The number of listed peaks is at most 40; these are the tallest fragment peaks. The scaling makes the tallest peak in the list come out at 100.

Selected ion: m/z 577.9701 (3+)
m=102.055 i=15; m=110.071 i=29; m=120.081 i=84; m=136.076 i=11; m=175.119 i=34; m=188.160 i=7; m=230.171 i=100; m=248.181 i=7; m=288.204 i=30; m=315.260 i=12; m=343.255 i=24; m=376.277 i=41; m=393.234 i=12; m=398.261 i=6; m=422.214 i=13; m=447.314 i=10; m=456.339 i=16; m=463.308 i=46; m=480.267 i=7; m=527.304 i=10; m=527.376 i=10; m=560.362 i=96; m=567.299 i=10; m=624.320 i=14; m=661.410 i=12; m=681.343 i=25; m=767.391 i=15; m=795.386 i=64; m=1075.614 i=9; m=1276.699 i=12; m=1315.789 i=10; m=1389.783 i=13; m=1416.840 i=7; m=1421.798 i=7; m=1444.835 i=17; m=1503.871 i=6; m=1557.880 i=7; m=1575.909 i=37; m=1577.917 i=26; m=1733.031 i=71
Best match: [TMT6plex]-YSSGGNFETPSK[TMT6plex], almost certain
Modified residues: a TMT 6/10/11-plex tag on the N-terminus and a TMT 6/10/11-plex tag on K12 | Molecular formula: C71[13C]8H120N16[15N]2O25 | Error: +0.2 ppm | Cleavages seen: 10 of 11 | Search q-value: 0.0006 | From protein: Occludin (OCLN, Q16625) | Protein positions: 368-379 | Taxon: Homo sapiens | Residues whose order the peaks leave open: F7-E8
Ions assigned:
m=102.055 i=15 imm E; m=110.071 i=29 ?; m=120.081 i=84 imm F; m=136.076 i=11 imm Y; m=175.119 i=34 ?; m=188.160 i=7 ?; m=230.171 i=100 whole tag; m=248.181 i=7 ?; m=288.204 i=30 ?; m=315.260 i=12 ?; m=343.255 i=24 ?; m=376.277 i=41 y1; m=393.234 i=12 b1; m=398.261 i=6 ?; m=422.214 i=13 ?; m=447.314 i=10 ?; m=456.339 i=16 ?; m=463.308 i=46 y2; m=480.267 i=7 b2; m=527.304 i=10 ?; m=527.376 i=10 ?; m=560.362 i=96 y3; m=567.299 i=10 b3; m=624.320 i=14 b4; m=661.410 i=12 y4; m=681.343 i=25 b5; m=767.391 i=15 a6; m=795.386 i=64 b6; m=1075.614 i=9 ?; m=1276.699 i=12 ?; m=1315.789 i=10 ?; m=1389.783 i=13 ?; m=1416.840 i=7 ?; m=1421.798 i=7 ?; m=1444.835 i=17 ?; m=1503.871 i=6 ?; m=1557.880 i=7 ?; m=1575.909 i=37 ?; m=1577.917 i=26 ?; m=1733.031 i=71 ?

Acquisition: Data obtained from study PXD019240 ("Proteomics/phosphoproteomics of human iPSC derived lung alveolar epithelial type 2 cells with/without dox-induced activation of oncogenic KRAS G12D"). Sample source (organism): Homo sapiens. Sample conditions: strain: iPSC line with NKX2-1 GFP and SFTPC tdTomato reporters; material: iPSC-derived alveolar epithelial type 2 cells; genotype: doxycycline-inducible KRAS G12D in AAVS1; extract: whole proteome; tmt mix: doxycycline vs vehicle. Digestion enzyme: trypsin. Instrument: Q Exactive HF-X. Note that fragments of known charge are reported as if singly charged.